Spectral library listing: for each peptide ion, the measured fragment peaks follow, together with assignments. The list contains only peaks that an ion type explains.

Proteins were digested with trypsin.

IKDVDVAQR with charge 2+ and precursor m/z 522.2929
	84.082=5 (imm K-NH3)
	86.095=5 (imm L/I)
	175.119=5 (y1)
	242.184=6 (b2)
	286.147=6 (y2-NH3)
	343.199=5 (internal KDV)
	357.211=7 (b3)
	374.216=11 (y3)
	571.317=5 (b5)
	588.316=17 (y5)
	687.367=21 (y6)
	802.417=100 (y7)
	930.515=23 (y8)
Certainty: almost certain